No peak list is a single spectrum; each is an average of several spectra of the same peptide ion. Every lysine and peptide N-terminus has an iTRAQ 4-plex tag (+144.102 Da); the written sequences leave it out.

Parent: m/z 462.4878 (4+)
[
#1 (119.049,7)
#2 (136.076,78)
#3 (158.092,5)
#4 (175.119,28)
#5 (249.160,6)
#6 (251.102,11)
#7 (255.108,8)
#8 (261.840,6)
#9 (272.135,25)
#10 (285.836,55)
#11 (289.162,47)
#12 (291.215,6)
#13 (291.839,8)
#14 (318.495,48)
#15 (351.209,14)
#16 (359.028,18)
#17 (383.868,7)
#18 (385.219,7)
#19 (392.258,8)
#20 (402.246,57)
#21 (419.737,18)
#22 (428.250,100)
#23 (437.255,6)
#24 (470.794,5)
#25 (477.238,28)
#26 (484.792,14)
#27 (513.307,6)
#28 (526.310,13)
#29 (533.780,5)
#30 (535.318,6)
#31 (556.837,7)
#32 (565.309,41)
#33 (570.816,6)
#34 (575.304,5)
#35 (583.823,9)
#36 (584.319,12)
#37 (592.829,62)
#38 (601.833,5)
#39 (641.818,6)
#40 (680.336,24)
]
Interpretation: RLS(+79.97)RTDLTDYLNR
Probability correct: 75%
Also possible: RLSRT(+79.97)DLTDYLNR [20%]
Annotation (best match):
[
#1 (119.049,7) "unassigned"
#2 (136.076,78) "Y immonium"
#3 (158.092,5) "y1-NH3"
#4 (175.119,28) "y1"
#5 (249.160,6) "unassigned"
#6 (251.102,11) "unassigned"
#7 (255.108,8) "unassigned"
#8 (261.840,6) "unassigned"
#9 (272.135,25) "y2-NH3"
#10 (285.836,55) "unassigned"
#11 (289.162,47) "y2"
#12 (291.215,6) "unassigned"
#13 (291.839,8) "unassigned"
#14 (318.495,48) "b6³⁺"
#15 (351.209,14) "unassigned"
#16 (359.028,18) "unassigned"
#17 (383.868,7) "unassigned"
#18 (385.219,7) "y3-NH3"
#19 (392.258,8) "unassigned"
#20 (402.246,57) "y3"
#21 (419.737,18) "unassigned"
#22 (428.250,100) "b6-H3PO4²⁺"
#23 (437.255,6) "unassigned"
#24 (470.794,5) "unassigned"
#25 (477.238,28) "b6²⁺"
#26 (484.792,14) "b7-H3PO4²⁺"
#27 (513.307,6) "unassigned"
#28 (526.310,13) "unassigned"
#29 (533.780,5) "b7²⁺"
#30 (535.318,6) "b8-H3PO4²⁺"
#31 (556.837,7) "unassigned"
#32 (565.309,41) "y4"
#33 (570.816,6) "unassigned"
#34 (575.304,5) "b8-H2O²⁺"
#35 (583.823,9) "unassigned"
#36 (584.319,12) "unassigned"
#37 (592.829,62) "b9-H3PO4²⁺"
#38 (601.833,5) "unassigned"
#39 (641.818,6) "b9²⁺"
#40 (680.336,24) "y5"
]

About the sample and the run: The biological material was derived from Mus musculus. Fragmented by HCD.